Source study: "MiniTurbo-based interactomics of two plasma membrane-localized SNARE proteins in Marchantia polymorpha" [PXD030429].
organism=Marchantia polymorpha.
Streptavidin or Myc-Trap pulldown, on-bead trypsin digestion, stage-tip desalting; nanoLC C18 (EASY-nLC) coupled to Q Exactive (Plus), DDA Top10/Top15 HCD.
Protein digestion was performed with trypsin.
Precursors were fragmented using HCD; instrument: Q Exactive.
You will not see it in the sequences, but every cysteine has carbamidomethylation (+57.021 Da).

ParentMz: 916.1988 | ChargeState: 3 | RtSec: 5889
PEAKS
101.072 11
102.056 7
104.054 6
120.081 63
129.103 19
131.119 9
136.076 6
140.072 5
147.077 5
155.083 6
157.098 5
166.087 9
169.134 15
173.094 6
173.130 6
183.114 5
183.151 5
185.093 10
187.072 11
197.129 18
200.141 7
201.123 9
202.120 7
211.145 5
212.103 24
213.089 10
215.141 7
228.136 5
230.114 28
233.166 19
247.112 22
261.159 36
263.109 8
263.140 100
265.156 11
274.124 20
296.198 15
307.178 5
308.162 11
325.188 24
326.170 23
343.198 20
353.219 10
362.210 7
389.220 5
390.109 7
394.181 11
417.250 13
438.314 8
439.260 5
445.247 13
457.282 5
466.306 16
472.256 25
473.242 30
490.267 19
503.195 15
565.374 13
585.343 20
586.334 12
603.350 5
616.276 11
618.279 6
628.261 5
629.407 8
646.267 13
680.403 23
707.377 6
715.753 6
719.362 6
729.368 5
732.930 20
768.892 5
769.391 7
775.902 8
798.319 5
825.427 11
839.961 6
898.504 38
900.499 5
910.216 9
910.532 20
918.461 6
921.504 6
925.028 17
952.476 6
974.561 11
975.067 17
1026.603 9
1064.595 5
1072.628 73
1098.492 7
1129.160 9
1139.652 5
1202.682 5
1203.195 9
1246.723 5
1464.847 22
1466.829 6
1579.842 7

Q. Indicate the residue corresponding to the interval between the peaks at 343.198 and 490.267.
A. The spacing of 147.069 matches phenylalanine (F), whose residue mass is 147.068.

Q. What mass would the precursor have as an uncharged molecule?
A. 2745.575 Da. Working: subtract the proton mass 1.00728 from the m/z, then multiply by 3.

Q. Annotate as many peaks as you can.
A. y_2 (261.16), y_4 (417.25), y_6 (629.41), y_9 (898.50), y_10 (1026.60), y_14 (1464.85), y_14²⁺ (732.93), y_15 (1579.84), y_16²⁺ (839.96), y_19²⁺ (974.56), y_21²⁺ (1072.63), y_22²⁺ (1129.16), y_23²⁺ (1202.68), b_2 (230.11), b_3 (343.20), b_4 (490.27), b_5 (603.35), b_17²⁺ (925.03), y_1-H2O (129.10), b_2-H2O (212.10), b_2-NH3 (213.09), b_3-H2O (325.19), b_3-NH3 (326.17), b_4-H2O (472.26), b_4-NH3 (473.24), b_5-H2O (585.34), b_5-NH3 (586.33), a_1 (101.07), a_2 (202.12), p-NH3³⁺ (910.53), int. PG (155.08), int. VG (157.10), int. PV-CO (169.13), int. LP-CO (183.15), int. PV (197.13), int. LP (211.15), int. TI (215.14), int. PVV (296.20), int. PVVG (353.22), int. TIF (362.21), int. PDIL (439.26), int. FLPV (457.28), int. PVVGL (466.31), int. PVVGLV (565.37), imm F (120.08), y_19²⁺ iso1 (975.07)

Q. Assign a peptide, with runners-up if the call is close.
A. QTIFLPVVGLVDPDILKPGDLVGVNK
Estimated probability: 99%

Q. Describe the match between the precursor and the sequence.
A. The m/z calculates to 916.1966, so the error is +2.4 ppm.

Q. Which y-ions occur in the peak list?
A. y2, y4, y6, y9, y10, y14, y15, y16, y19, y21, y22 and y23.

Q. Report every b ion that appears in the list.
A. b2, b3, b4, b5 and b17.